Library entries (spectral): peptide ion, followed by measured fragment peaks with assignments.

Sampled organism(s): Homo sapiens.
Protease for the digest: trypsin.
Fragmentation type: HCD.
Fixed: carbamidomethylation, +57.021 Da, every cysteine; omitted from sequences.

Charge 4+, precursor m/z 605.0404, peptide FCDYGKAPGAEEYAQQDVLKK
101.071(11) [imm(Q)],102.055(9) [imm(E)],103.054(3)
120.081(100) [imm(F)],129.102(37) [y1-H2O],130.086(6) [y1-NH3]
133.043(4) [imm(C(cam))],136.075(54) [imm(Y)],147.113(11) [y1]
165.102(39),186.123(9) [int GK],191.117(6)
226.117(4) [int APG],242.186(6) [int LK],251.102(11)
275.207(11) [y2],276.064(9) [int CD],280.110(6) [a2]
291.078(6),308.105(18) [b2],332.123(3)
355.161(6) [int PGAE],388.291(8) [y3],420.223(3) [int YGKA]
420.749(4) [y7-H2O 2+],421.243(7) [y7-NH3 2+],423.132(12) [b3]
447.754(4),465.274(7) [y8 2+],484.203(9) [int PGAEE]
487.360(8) [y4],517.238(4),525.221(3)
525.937(12) [y14 3+],535.249(6),546.806(5) [y9 2+]
589.741(4),598.757(4) [b11 2+],602.391(11) [y5]
611.323(8) [y10 2+],647.266(5) [int PGAEEY],663.275(9) [b12 2+]
665.676(4) [y18 3+],677.264(4),695.284(4)
704.020(8) [y19 3+],713.423(6) [y6-NH3],730.444(16) [y6]
739.877(9) [y13 2+],740.369(9),757.364(7) [y20 3+]
779.891(4) [y14-NH3 2+],788.402(27) [y14 2+],823.923(7) [y15 2+]
824.437(7),841.476(10) [y7-NH3],842.344(8) [b7]
858.500(12) [y7],889.407(4),929.539(15) [y8]
1018.448(7),1092.601(8) [y9],1178.483(4) [b11-H2O]
1325.545(5) [b12]
Conf.: high

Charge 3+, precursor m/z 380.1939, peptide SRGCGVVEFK
101.071(10),102.055(6) [imm(E)],110.072(6)
116.017(11),120.081(20) [imm(F)],129.102(67) [y1-H2O]
130.086(23) [y1-NH3],133.043(4) [imm(C(cam))],136.076(5)
147.113(40) [y1],167.020(7),169.015(6)
173.128(72),183.149(9),185.595(6)
187.107(5),197.128(4),199.180(4)
200.103(11),201.123(25) [int VE-CO],205.100(8)
211.145(6),214.105(12),223.102(6)
226.155(5),227.114(7) [b2-NH3],229.118(23) [int VE]
240.637(4),241.130(6),244.141(5) [b2]
244.166(12),246.181(7),249.123(4)
259.611(7) [b5 2+],261.649(5) [y4 2+],276.172(8) [y2-H2O]
286.634(4),294.181(79) [y2],295.147(34)
313.188(15),318.188(9),359.266(5)
362.179(6),405.213(34) [y3-H2O],412.254(5)
423.223(20) [y3],427.203(6),433.199(9) [a4]
439.743(4),454.273(5),461.192(13) [b4]
473.308(8),490.218(29) [a5],518.214(100) [b5]
522.292(58) [y4],533.289(4),545.286(11)
558.361(45),567.348(4),589.288(24) [a6]
617.282(24) [b6],621.361(4) [y5],657.423(5)
800.479(5)
Conf.: high

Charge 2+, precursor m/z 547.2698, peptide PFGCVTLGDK
101.071(2),102.055(2),110.071(3)
110.721(4),115.086(2),120.081(18) [imm(F)]
129.102(21) [y1-H2O],130.086(10) [y1-NH3],133.043(2) [imm(C(cam))]
136.075(4),147.112(17) [y1],155.081(2)
171.076(2),185.165(2),187.144(3) [int TL-CO]
201.123(3) [int VT],205.097(2) [int FG],215.139(2) [int TL]
217.086(2),217.111(2),217.117(2)
217.133(100) [a2],218.059(4) [int GC],226.117(6)
244.129(2) [y2-H2O],244.166(2),245.128(25) [b2]
262.139(6) [y2],283.140(2),302.149(11) [b3]
317.127(4) [int GCV],319.160(23) [y3],365.128(4) [int FGC]
371.171(2),387.188(2) [int TLGD],400.164(5)
418.175(5) [int GCVT],422.238(3),432.245(15) [y4]
434.185(3) [a4],462.179(6) [b4],470.239(3)
498.743(4) [y9 2+],503.735(2),513.250(4)
531.256(2),533.294(21) [y5],538.262(2) [precursor-H2O 2+]
561.250(4) [b5],565.244(2),632.361(14) [y6]
644.283(3) [b6-H2O],660.317(2),662.294(2) [b6]
678.315(2),689.345(2),775.373(2) [b7]
792.389(11) [y7],802.907(2),831.397(3) [y8-H2O]
832.390(2),849.411(100) [y8],978.458(3)
996.479(76) [y9]
Conf.: high

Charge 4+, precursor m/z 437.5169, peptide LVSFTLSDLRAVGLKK
120.081(35) [imm(F)],129.102(74) [y1-H2O],130.086(21) [y1-NH3]
147.113(32) [y1],159.113(3) [int VS-CO],162.091(5)
185.148(3),185.165(74) [a2],187.107(4) [int VS]
187.144(23) [int TL-CO],207.092(3),207.112(100) [int SF-CO]
207.133(3),213.160(24) [b2],215.138(6) [int TL]
221.128(5),235.108(15) [int SF],242.149(3)
275.207(11) [y2],282.181(4) [b3-H2O],295.539(4) [y8 3+]
300.191(6) [b3],318.144(14) [int SFT-H2O],336.155(10) [int SFT]
362.891(3) [y10 3+],403.231(3),417.209(3)
428.602(3),431.228(4),442.805(42) [y8 2+]
445.314(7) [y4],477.287(3),500.320(13) [y9 2+]
506.301(8),512.280(3),530.293(4) [b5-H2O]
534.826(5) [y10-H2O 2+],543.834(60) [y10 2+],548.305(3) [b5]
563.352(3),591.372(3) [y11-H2O 2+],598.869(4)
600.376(31) [y11 2+],610.395(5),641.894(8) [y12-H2O 2+]
650.900(68) [y12 2+],655.886(4),699.375(3)
724.438(8) [y13 2+],725.428(4),738.500(11)
739.491(4),767.951(7) [y14 2+],784.462(4)
812.464(12),853.520(3),884.597(3) [y8]
925.535(5),940.556(15),941.543(6)
1026.595(9),1053.632(5),1086.654(5) [y10]
1154.694(6)
Conf.: high